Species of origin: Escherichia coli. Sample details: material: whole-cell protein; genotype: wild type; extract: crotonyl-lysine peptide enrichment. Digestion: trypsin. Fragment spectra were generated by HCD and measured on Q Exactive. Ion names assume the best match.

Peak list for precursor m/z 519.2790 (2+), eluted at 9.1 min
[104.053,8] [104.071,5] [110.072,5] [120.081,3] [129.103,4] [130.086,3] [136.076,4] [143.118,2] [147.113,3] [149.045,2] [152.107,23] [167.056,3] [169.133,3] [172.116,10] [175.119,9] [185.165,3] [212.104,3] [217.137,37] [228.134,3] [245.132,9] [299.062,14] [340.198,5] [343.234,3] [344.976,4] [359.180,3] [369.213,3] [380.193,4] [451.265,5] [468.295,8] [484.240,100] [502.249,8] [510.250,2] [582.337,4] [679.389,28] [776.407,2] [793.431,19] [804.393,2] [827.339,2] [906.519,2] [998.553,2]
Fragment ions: 217.137 = a2 | 679.389 = y5 | 793.431 = y6 | 175.119 = y1 | 245.132 = b2 | 468.295 = y3 | 104.053 = immonium M | 340.198 = y5^2 | 451.265 = y3-NH3 | 582.337 = y4 | 359.180 = b3 | 776.407 = y6-NH3 | 906.519 = y7
Peptide call: MINPNPK[+68.0262]R, strong
PTMs: crotonylation on K7
Calculated mass: 1036.5488 Da
Matched intensity: 39%
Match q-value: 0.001
Source protein: Fumarate reductase subunit D (frdD, P0A8Q4)
Location: 1-8
Species: Escherichia coli